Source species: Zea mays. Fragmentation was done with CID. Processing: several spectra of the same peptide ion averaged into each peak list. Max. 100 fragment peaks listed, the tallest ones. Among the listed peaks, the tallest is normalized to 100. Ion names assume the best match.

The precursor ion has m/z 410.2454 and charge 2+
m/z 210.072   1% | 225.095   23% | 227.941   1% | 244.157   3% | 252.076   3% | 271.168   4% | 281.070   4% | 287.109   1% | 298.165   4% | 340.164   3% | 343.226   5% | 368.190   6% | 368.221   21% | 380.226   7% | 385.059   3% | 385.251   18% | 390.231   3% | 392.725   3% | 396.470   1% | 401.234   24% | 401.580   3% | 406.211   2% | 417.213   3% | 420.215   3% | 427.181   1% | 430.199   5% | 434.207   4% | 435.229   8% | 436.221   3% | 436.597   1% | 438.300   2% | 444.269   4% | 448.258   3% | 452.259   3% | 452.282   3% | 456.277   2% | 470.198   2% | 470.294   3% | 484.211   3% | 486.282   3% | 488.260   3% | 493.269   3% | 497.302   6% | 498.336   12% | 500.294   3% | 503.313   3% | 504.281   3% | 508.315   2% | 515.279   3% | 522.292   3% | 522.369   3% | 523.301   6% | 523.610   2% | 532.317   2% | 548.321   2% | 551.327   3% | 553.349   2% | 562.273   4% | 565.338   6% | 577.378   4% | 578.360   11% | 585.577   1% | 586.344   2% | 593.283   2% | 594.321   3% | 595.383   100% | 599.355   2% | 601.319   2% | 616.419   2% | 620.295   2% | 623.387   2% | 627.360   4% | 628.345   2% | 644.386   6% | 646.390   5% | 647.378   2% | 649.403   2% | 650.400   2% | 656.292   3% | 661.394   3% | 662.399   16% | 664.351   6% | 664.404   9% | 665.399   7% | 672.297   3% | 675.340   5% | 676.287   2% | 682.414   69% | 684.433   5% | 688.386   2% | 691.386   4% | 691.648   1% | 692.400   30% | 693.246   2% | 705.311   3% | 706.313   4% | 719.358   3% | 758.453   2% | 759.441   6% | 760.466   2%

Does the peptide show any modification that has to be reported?
No, there is none to report.

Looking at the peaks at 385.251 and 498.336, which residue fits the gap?
The step is 113.085; leucine or isoleucine (L/I) has residue mass 113.084 and matches it.

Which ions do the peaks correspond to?
385.25: y3 +PLR; 498.34: y4 +L; 595.38: y5 +P; 682.41: y6 +S; 225.10: b2 +HS; 435.23: b4 +PL; 368.22: y3-NH3; 578.36: y5-NH3; 664.40: y6-H2O; 401.23: prec-H2O²⁺; 665.40: y6-H2O M+1

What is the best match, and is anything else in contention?
HSPLPLR - fairly high, 95%

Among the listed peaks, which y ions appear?
y3, y4, y5 and y6.

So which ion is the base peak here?
m/z 595.383 is assigned as y5, that is, the last 5 residues (PLPLR), charge 1+.